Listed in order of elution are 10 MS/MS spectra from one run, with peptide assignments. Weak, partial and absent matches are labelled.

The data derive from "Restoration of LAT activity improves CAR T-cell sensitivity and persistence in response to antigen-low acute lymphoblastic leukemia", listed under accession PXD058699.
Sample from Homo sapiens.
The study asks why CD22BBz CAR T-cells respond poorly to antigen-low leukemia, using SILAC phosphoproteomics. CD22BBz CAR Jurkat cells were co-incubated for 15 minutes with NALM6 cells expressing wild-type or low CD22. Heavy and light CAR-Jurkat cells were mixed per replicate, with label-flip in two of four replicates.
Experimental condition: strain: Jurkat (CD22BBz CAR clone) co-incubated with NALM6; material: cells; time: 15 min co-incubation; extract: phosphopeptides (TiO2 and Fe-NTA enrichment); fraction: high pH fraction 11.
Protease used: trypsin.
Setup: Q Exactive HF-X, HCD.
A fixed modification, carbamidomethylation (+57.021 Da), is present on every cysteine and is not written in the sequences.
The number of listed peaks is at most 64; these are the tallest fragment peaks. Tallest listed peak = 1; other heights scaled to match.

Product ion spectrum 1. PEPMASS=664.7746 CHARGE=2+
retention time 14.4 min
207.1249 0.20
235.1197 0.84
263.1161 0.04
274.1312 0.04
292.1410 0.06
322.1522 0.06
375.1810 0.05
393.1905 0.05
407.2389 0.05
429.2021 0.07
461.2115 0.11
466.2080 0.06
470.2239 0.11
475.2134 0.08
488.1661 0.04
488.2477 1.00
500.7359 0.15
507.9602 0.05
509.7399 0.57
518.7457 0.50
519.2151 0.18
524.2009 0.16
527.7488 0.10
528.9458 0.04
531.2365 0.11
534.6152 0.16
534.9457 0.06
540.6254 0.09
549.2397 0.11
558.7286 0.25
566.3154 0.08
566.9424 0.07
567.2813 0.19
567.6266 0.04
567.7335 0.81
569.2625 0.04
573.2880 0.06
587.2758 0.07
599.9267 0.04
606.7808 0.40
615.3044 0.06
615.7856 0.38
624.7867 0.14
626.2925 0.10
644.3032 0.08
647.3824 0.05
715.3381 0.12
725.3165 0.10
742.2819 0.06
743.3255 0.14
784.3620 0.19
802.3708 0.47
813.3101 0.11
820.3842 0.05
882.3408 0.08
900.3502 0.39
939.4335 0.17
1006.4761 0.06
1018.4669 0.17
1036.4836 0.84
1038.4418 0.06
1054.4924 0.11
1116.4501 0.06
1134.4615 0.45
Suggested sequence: GHPHSASS[+79.9663]PSER, probability 0.85; or GHPHSAS[+79.9663]SPSER, probability 0.15
Peak annotations for the leading candidate:
ion	m/z
y4	488.25
y6	742.28
y7	813.31
y8	900.35
y9 2+	519.22
y10	1134.46
y10 2+	567.73
b3	292.14
b4	429.20
b6	587.28
y6-H3PO4	644.30
y7-H3PO4	715.34
y8-H3PO4	802.37
y8-H2O	882.34
y9-H3PO4	939.43
y9-H3PO4 2+	470.22
y10-H3PO4	1036.48
y10-H2O	1116.45
y10-H3PO4 2+	518.75
y10-H2O 2+	558.73
b3-H2O	274.13
b6-H2O	569.26
b8-H3PO4	743.33
parent-H3PO4 2+	615.79
internal HP-CO	207.12
internal HP	235.12
internal PHS	322.15
internal PHSA	393.19

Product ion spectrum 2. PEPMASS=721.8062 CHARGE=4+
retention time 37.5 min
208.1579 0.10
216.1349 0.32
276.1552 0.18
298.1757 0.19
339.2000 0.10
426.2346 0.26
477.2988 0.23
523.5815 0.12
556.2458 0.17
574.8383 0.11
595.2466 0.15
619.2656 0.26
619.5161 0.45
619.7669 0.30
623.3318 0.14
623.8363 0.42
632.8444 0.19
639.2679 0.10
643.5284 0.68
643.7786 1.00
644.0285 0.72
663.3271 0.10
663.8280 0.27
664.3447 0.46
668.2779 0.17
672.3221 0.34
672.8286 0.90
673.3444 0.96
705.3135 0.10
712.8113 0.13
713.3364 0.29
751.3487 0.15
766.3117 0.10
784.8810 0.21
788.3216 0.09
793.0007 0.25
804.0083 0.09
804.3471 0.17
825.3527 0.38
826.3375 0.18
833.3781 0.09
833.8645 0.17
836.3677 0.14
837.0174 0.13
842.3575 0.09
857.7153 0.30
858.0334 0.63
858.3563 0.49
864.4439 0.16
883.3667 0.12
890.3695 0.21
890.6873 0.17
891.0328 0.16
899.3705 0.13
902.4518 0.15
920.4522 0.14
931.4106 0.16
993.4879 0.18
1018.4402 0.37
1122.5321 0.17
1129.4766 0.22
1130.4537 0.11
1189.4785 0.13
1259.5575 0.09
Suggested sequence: SKPPPTY[+79.9663]ESEEEDKCKPM[+15.9949]SYEEK, probability 0.50
Peak annotations:
ion	m/z
y2	276.16
y7	899.37
y18 2+	1189.48
y21 3+	890.37
b2	216.13

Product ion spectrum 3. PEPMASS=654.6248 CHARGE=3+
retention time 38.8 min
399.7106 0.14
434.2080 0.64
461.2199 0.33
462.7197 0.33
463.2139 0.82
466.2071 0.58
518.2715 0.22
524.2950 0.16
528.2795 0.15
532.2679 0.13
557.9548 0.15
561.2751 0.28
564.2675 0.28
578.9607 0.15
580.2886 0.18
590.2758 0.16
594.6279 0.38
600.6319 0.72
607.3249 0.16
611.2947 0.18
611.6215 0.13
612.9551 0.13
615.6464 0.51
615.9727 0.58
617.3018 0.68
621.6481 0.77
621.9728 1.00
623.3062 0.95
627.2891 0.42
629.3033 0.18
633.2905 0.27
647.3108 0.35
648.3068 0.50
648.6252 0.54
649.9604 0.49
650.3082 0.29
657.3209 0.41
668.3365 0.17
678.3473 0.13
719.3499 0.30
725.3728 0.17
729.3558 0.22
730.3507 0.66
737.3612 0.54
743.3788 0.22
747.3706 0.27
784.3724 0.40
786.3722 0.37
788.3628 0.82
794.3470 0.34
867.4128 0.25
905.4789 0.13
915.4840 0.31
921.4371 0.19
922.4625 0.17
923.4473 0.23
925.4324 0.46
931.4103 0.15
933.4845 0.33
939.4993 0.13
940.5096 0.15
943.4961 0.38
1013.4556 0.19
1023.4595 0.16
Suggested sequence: EPVRADS[+79.9663]PVHM[+15.9949]EQQSR, probability 0.90
Peak annotations:
ion	m/z
y4	518.27
y5	647.31
y6	794.35
y7	931.41
y7 2+	466.21
y9 2+	564.27
b6	668.34
y5-H2O	629.30
y6-CH4SO	730.35
y7-CH4SO	867.41
y7-CH4SO 2+	434.21
y9-CH4SO 2+	532.27
b7-H3PO4	737.36
b9-H3PO4	933.48
b9-H2O	1013.46
parent-CH4SO 3+	633.29
parent-H2O 3+	648.63

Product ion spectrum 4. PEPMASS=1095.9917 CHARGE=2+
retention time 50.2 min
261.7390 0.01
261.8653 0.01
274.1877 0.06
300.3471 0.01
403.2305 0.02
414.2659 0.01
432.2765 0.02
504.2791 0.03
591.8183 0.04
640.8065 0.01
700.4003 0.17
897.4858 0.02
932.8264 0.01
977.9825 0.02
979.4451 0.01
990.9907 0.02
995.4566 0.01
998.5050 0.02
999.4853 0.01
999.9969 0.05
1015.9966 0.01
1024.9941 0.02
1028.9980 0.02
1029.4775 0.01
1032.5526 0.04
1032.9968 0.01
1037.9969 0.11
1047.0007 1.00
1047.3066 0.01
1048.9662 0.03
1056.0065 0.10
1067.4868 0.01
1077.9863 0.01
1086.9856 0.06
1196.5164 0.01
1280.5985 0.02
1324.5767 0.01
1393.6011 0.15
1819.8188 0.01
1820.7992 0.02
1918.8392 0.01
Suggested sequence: SFSASQSTDREGAS[+79.9663]PVTEVR, probability 0.90
Peak annotations:
ion	m/z
y2	274.19
y3	403.23
y4	504.28
y6	700.40
y9	995.46
y11	1280.60
y11 2+	640.81
b11	1196.52
b13	1324.58
y9-H3PO4	897.49
y11-H3PO4 2+	591.82
b14-H3PO4	1393.60
b18-H3PO4	1819.82
parent-H3PO4 2+	1047.00
parent-H2O 2+	1086.99

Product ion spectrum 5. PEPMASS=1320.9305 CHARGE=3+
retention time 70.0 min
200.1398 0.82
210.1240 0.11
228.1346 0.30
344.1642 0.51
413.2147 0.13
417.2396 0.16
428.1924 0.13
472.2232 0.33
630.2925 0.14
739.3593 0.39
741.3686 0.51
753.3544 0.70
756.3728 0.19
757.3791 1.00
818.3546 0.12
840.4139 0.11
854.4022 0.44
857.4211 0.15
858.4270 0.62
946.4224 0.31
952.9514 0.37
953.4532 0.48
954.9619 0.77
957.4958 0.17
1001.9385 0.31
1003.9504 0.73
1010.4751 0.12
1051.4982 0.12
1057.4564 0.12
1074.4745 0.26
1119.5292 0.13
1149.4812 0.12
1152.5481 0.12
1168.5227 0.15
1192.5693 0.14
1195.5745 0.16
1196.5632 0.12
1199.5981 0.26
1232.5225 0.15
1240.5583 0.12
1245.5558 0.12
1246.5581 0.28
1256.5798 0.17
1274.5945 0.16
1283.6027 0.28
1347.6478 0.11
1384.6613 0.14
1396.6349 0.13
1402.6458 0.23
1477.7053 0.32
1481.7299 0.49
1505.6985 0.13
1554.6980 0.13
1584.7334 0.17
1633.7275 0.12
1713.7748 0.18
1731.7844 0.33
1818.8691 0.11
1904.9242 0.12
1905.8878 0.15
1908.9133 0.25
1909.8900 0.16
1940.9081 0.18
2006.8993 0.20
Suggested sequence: QVPVM[+15.9949]QGTGMQGASIQGGSQPGGFS[+79.9663]PGQNQVTPQDHEK, probability 0.90
Peak annotations:
ion	m/z
y3	413.21
y6	753.35
y7	854.40
y10	1195.57
y13	1477.71
y13 2+	739.36
y18 2+	1001.94
b2	228.13
b7	756.37
b8	857.42
y18-H3PO4 2+	952.95
y19-NH3 2+	1057.46
b2-H2O	210.12
b20-H2O	1940.91
a2	200.14
internal PVM[+15.9949]	344.16
internal GQNQ	428.19
internal PVM[+15.9949]Q	472.22
internal PVM[+15.9949]QGT	630.29
y18-H3PO4 2+ isotope	953.45

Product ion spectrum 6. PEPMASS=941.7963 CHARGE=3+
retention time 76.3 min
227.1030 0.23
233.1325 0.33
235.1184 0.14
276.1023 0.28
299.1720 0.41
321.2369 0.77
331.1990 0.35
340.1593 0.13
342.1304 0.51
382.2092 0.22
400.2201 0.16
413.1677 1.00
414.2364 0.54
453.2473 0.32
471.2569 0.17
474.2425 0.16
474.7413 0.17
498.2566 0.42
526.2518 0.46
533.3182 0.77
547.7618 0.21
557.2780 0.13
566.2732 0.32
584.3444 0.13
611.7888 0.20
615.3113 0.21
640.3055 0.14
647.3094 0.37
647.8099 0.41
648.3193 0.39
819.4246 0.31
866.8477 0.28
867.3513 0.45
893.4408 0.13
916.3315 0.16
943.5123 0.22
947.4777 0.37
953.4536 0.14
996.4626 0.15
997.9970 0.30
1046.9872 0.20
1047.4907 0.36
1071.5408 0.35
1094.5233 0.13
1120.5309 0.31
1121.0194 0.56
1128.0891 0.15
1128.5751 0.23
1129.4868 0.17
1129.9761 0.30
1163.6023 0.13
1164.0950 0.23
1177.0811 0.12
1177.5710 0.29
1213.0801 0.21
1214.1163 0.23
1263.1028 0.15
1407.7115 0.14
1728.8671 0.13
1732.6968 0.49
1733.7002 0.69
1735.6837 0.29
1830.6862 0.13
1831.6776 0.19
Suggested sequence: NALTALFTSSGRPPSQPNTQDKT[+79.9663]PSK, probability 0.85
Peak annotations:
ion	m/z
y3	331.20
y5	640.31
y18 2+	996.46
y19 2+	1046.99
y20 2+	1120.53
y21 2+	1177.08
y23 2+	1263.10
b3	299.17
b4	400.22
b5	471.26
b6	584.34
y4-H3PO4	414.24
y18-H3PO4 2+	947.48
y19-H3PO4 2+	998.00
y20-H3PO4 2+	1071.54
y21-H3PO4 2+	1128.09
y22-H3PO4 2+	1163.60
y23-H3PO4 2+	1214.12
b4-H2O	382.21
b5-H2O	453.25
internal QPN	340.16
y19 2+ isotope	1047.49
y22-H3PO4 2+ isotope	1164.10

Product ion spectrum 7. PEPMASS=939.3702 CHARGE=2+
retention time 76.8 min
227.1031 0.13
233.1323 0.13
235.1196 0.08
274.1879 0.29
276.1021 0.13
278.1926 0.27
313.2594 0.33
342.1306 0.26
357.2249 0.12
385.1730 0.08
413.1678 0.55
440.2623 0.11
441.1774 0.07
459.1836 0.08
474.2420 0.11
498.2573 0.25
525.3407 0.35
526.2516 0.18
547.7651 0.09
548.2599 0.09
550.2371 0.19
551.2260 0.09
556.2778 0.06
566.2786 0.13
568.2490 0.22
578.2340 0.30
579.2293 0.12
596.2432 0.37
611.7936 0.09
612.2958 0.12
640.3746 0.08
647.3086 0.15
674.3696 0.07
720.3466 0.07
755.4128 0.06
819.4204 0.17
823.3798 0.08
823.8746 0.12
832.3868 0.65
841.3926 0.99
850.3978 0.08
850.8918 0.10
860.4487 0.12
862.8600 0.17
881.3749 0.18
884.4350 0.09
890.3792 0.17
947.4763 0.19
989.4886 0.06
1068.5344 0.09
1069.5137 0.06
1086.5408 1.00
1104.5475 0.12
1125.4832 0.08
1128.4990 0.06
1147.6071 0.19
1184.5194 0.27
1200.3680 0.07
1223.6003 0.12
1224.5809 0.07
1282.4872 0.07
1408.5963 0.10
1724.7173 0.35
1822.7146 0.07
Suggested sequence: ENNTHPEWS[+79.9663]FTT[+79.9663]VR, probability 0.65; or ENNTHPEWSFT[+79.9663]T[+79.9663]VR, probability 0.20
Peak annotations for the leading candidate:
ion	m/z
y2	274.19
y9	1282.49
b4	459.18
b5	596.24
y3-H3PO4	357.22
y9-H3PO4	1184.52
b4-H2O	441.18
b5-H2O	578.23
a5	568.25
parent-H3PO4 2+	890.38

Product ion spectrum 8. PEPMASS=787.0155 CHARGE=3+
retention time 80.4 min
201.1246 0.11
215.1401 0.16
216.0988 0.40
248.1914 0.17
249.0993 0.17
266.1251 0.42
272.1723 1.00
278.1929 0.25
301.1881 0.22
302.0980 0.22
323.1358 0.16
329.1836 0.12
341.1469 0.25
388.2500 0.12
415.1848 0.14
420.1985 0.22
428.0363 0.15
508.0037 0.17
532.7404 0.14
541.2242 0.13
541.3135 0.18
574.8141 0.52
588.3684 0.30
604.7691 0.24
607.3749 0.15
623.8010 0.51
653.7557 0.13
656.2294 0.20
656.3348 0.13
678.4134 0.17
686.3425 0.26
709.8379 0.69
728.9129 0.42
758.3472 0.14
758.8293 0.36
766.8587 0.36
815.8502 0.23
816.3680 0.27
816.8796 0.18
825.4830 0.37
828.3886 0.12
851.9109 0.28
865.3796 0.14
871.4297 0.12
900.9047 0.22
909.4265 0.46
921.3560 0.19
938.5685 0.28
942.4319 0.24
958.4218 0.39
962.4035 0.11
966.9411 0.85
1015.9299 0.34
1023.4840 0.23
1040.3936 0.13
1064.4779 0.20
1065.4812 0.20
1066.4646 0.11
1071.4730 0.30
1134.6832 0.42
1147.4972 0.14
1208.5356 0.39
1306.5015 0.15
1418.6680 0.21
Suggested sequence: GSALDDAVNPLHENGDDSLS[+79.9663]PR, probability 0.80; or GSALDDAVNPLHENGDDS[+79.9663]LSPR, probability 0.15
Peak annotations for the leading candidate:
ion	m/z
y2	272.17
y11	1306.50
y11 2+	653.76
y13 2+	758.83
y14 2+	815.85
y15 2+	865.38
y16 2+	900.90
y17 2+	958.42
y18 2+	1015.93
b3	216.10
b4	329.18
y5-H3PO4	541.31
y6-H3PO4	656.33
y8-H3PO4	828.39
y9-H3PO4	942.43
y10-H3PO4	1071.47
y11-H3PO4	1208.54
y11-H3PO4 2+	604.77
y13-H3PO4	1418.67
y13-H3PO4 2+	709.84
y14-H3PO4 2+	766.86
y16-H3PO4 2+	851.91
y17-H3PO4 2+	909.43
y18-H3PO4 2+	966.94
y19-H3PO4 2+	1023.48
b6-H2O	541.22
a4	301.19
internal SL	201.12
internal DDA	302.10
internal ALDD	415.18

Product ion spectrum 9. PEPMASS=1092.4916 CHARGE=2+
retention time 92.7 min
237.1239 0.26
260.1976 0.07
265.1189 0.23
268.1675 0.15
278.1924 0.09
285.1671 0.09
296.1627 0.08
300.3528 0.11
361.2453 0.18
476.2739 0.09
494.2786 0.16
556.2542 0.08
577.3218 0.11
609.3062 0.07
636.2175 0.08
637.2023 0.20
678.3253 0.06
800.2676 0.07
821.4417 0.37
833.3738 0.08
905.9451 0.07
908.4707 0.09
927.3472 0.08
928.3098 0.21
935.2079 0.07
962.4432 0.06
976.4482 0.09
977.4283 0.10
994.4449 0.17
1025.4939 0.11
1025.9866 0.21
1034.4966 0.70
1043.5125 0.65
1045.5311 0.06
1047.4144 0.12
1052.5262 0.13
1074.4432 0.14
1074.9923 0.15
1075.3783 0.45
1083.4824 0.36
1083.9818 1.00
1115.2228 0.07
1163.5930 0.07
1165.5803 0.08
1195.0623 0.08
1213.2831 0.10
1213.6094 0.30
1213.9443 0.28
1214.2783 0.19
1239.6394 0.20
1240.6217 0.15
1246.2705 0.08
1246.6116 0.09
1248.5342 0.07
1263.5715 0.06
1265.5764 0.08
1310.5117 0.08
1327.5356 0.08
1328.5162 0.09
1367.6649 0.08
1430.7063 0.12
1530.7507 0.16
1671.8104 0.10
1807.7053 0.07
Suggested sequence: QRS[+79.9663]SDYQFPSSPFTDTLK, probability 0.65; or QRSS[+79.9663]DYQFPSSPFTDTLK, probability 0.35
Peak annotations for the leading candidate:
ion	m/z
y2	260.20
y3	361.25
y4	476.27
y5	577.32
y7	821.44
y8	908.47
y11	1239.64
y13	1530.75
b2	285.17
b5-H3PO4	556.25
b5-H2O	636.22
b5-NH3	637.20
b6-NH3	800.27
b7-H2O	927.35
b7-NH3	928.31
b8-H3PO4	994.44
b8-NH3	1075.38
parent-H3PO4 2+	1043.51
parent-H2O 2+	1083.48
parent-NH3 2+	1083.98

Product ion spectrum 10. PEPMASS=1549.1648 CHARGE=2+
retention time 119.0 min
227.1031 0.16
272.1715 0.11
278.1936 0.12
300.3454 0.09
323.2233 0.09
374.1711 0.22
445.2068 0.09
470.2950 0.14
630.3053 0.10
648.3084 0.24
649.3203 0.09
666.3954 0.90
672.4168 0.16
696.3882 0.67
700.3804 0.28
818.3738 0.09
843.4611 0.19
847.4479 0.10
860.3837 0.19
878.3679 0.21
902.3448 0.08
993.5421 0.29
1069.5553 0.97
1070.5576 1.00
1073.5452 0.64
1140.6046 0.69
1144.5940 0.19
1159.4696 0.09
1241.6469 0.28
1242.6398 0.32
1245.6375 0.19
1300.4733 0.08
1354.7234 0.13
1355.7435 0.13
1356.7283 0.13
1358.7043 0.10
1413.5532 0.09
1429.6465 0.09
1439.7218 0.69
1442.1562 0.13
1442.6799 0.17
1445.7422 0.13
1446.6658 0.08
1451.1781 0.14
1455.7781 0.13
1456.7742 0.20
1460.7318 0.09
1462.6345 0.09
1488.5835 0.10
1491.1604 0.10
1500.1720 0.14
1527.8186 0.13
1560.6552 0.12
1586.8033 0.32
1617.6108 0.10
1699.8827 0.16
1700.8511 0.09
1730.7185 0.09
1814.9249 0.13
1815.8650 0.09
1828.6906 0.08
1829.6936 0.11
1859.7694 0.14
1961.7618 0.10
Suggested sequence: KTS[+79.9663]FDQDS[+79.9663]DVDIFPSDFPTEPPSLPR, probability 0.55; or KT[+79.9663]SFDQDS[+79.9663]DVDIFPSDFPTEPPSLPR, probability 0.30
Peak annotations for the leading candidate:
ion	m/z
y2	272.17
y6	666.40
y9	993.54
y10	1140.60
y13	1439.72
y14	1586.80
y15	1699.88
y16	1814.92
b7	902.34
b24 2+	1413.55
b11-H3PO4	1300.47
b13-H3PO4	1560.66
b16-H3PO4	1859.77
parent-H3PO4 2+	1500.17